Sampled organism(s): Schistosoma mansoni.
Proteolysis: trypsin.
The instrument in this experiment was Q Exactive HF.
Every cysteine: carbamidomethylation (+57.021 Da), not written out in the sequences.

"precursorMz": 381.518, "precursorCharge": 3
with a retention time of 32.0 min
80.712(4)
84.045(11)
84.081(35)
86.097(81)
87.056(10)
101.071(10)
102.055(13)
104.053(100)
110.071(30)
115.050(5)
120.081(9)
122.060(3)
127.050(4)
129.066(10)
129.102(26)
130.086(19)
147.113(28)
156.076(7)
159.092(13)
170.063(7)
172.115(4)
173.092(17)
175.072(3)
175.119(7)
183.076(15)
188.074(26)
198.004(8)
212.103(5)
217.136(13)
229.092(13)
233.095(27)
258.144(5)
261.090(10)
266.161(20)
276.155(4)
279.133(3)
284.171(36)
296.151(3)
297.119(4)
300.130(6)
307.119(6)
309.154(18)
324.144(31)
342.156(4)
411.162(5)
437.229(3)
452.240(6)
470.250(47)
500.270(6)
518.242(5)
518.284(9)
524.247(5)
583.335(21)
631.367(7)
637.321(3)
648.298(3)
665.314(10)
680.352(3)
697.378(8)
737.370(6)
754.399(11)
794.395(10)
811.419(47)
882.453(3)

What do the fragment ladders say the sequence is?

Neutral mass 1141.532 Da (precursor m/z 381.518, 3+).

y series, C-terminal residue first, counted from water plus a proton (19.018):
y1 147.113: +128.095 = K
y2 284.171: +137.058 = H
y3 470.250: +186.079 = W
y4 583.335: +113.085 = L/I
y5 697.378: +114.043 = N
y6 754.399: +57.021 = G
y7 811.419: +57.020 = G
y8 882.453: +71.034 = A
Whole peptide (MH+) minus the last y ion: 260.09 = a gap consistent with E + M

That gives <260.09>AGGNLWHK; these steps do not settle the rest. I and L are not distinguished.

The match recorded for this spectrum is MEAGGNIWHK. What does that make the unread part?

- ME: calculated 260.083, observed 260.09
Calculated mass 1141.534 Da; observed 1141.532 Da.

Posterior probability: 99%
Peak assignments: 84.05 Imm-E-H2O | 84.08 Imm-K-NH3 | 86.10 Imm-L/I | 87.06 Imm-N | 101.07 internal AG-CO | 102.06 Imm-E | 104.05 Imm-M | 110.07 Imm-H | 115.05 internal GG | 129.07 internal AG | 129.10 y1-H2O | 130.09 y1-NH3 | 147.11 y1 | 159.09 Imm-W | 229.09 internal GGN | 233.10 a2 | 261.09 b2 | 266.16 y2-H2O | 284.17 y2 | 296.15 internal WH-CO | 300.13 internal AGGN | 324.14 internal WH | 437.23 internal IWH | 452.24 y3-H2O | 470.25 y3 | 583.34 y4 | 680.35 y5-NH3 | 697.38 y5 | 737.37 y6-NH3 | 754.40 y6 | 794.40 y7-NH3 | 811.42 y7 | 882.45 y8